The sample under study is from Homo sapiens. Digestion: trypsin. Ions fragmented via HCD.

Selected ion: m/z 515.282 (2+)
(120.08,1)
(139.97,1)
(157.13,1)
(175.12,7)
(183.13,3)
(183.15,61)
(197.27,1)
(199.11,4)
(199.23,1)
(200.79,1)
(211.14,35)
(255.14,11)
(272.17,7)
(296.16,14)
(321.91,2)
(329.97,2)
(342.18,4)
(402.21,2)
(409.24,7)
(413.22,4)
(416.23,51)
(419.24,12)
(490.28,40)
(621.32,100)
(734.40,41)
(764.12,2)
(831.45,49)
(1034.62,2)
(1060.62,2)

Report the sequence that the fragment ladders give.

With m/z 515.282 and charge 2+, the precursor has a neutral mass of 1028.549 Da.

Reading the y ions from the C-terminus, with water plus a proton (19.018) as the start:
y1 175.12: +156.10 = R
y2 272.17: +97.05 = P
y3 419.24: +147.07 = F
y4 490.28: +71.04 = A
y5 621.32: +131.04 = M
y6 734.40: +113.08 = L/I
y7 831.45: +97.05 = P
Mass difference, last y ion to MH+: 198.11 = a gap, perhaps P + T

b ladder (N-terminus first), start = proton (1.007):
b2 199.11: +198.10 = a gap, perhaps P + T
b3 296.16: +97.05 = P
b4 409.24: +113.08 = L/I

From these steps alone: [198.10]PLMAFPR. Leu and Ile weigh the same, so both are written L.

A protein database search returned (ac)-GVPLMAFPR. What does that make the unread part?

The gap of 198.10 is (ac)-GV, calculated 198.100.
Calculated mass 1028.548 Da; observed 1028.549 Da.

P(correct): 0.99
Annotation: y1 175.12, y2 272.17, y3 419.24, y4 490.28, y5 621.32, y6 734.40, y7 831.45, y7(2+) 416.23, b2 199.11, b3 296.16, b4 409.24, y2-17 255.14, y3-17 402.21, internal-PL-28 183.15, internal-PL 211.14, internal-PLM 342.18, internal-PLMA 413.22, F immonium 120.08